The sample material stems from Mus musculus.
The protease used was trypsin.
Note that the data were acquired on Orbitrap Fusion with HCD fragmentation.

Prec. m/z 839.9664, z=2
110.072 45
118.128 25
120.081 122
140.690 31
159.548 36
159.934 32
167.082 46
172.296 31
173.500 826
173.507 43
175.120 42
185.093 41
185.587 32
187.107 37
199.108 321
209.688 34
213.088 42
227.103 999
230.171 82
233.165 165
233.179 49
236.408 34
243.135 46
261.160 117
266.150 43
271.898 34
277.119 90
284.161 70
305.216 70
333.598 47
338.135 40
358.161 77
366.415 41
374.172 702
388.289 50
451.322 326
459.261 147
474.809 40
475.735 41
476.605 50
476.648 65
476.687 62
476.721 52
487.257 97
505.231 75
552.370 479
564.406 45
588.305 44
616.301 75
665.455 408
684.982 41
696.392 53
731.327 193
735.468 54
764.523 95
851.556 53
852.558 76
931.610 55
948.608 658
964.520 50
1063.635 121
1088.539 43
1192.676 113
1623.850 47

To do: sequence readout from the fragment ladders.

The 2+ precursor ion, m/z 839.9664, has neutral mass 1677.918 Da.

y ions in order from the C-terminus, measured from water plus a proton (19.018):
y1 451.322: +432.304 = K(+304.21)
y2 552.370: +101.048 = T
y3 665.455: +113.085 = L/I
y4 764.523: +99.068 = V
y5 851.556: +87.033 = S
y6 948.608: +97.052 = P
y7 1063.635: +115.027 = D
y8 1192.676: +129.041 = E
Difference between MH+ and the last y ion: 486.25 = a gap that this step does not resolve

b series, N-terminal residue first, counted from a proton (1.007):
b2 227.103: +226.096 = perhaps E + P (order unknown)
b3 374.172: +147.069 = F
b4 487.257: +113.085 = L/I
b5 616.301: +129.044 = E
b6 731.327: +115.026 = D

From these steps alone: [226.096 Da]FLEDPSVLTK(tmtpro). L is written for L/I.

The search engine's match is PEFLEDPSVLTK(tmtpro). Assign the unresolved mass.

226.096: PE, 226.095 by calculation
Peptide mass: 1677.915 Da (calculated).

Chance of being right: 99%
Assigned peaks:
451.322: y1
552.370: y2
665.455: y3
764.523: y4
851.556: y5
948.608: y6
474.809: y6²⁺
1063.635: y7
1192.676: y8
227.103: b2
374.172: b3
487.257: b4
616.301: b5
731.327: b6
199.108: a2
459.261: a4
588.305: a5
167.082: internal PS-H2O
185.093: internal PS
187.107: internal SV
213.088: internal DP
233.165: internal FL-CO
243.135: internal LE
261.160: internal FL
266.150: internal PSV-H2O
277.119: internal EF
284.161: internal PSV
358.161: internal LED
505.231: internal FLED
120.081: immonium F
305.216: intact tag